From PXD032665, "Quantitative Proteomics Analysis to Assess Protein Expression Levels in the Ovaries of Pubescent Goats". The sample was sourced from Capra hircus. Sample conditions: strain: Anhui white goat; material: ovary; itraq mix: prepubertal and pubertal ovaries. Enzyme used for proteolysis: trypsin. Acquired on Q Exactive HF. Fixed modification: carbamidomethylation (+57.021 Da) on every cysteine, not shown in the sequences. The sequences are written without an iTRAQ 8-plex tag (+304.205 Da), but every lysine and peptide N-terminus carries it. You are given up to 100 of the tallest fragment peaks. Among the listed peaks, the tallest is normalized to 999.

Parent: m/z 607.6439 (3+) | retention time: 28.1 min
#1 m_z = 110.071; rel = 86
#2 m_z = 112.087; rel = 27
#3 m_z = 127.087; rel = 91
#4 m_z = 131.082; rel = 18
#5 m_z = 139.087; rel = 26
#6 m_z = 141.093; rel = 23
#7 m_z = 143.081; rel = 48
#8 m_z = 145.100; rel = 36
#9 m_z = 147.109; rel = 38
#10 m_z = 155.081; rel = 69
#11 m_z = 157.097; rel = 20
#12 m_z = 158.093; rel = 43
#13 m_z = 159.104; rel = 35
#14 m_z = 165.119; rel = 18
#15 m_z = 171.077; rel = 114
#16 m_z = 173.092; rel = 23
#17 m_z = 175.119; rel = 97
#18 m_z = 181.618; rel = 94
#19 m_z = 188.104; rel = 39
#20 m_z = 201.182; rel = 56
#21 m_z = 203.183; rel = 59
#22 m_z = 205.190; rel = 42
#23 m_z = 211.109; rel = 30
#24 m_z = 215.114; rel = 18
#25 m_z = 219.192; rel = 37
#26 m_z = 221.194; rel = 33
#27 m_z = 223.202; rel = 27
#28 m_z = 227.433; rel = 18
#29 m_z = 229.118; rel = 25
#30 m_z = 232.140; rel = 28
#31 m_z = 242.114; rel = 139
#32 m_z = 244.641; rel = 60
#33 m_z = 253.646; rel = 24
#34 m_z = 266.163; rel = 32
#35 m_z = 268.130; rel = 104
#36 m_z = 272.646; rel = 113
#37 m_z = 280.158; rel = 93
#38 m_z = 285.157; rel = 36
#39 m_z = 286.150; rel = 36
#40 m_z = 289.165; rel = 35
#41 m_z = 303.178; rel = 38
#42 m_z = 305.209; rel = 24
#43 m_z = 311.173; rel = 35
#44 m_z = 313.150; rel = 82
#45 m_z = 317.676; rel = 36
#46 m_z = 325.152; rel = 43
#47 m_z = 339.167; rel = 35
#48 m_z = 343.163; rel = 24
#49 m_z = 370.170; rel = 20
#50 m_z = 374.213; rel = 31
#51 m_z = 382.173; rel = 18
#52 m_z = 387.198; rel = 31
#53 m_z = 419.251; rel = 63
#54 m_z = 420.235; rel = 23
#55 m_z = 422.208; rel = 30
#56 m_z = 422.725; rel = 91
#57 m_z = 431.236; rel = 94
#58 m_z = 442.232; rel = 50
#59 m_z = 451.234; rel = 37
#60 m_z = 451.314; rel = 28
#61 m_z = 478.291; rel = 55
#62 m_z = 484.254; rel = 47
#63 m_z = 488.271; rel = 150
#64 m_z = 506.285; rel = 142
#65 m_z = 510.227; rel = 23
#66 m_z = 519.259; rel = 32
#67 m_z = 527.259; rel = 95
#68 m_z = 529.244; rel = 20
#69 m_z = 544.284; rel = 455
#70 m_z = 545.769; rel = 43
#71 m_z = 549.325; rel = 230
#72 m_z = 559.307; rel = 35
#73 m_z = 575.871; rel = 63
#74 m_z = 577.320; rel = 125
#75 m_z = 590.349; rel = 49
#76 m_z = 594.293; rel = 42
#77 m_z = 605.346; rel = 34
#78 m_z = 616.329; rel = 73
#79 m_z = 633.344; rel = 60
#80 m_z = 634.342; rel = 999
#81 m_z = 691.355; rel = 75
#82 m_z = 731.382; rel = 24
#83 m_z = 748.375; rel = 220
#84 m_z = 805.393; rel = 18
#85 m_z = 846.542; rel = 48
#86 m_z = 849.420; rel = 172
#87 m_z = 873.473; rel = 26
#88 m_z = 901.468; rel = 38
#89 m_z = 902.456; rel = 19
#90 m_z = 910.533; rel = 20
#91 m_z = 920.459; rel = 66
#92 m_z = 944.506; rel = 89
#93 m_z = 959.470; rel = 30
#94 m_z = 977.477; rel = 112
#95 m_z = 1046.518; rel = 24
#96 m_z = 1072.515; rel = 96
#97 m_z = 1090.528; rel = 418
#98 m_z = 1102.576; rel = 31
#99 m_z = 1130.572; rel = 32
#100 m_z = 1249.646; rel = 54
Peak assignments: no ion series assigned
Match: none found
Observed mass: 1819.910 Da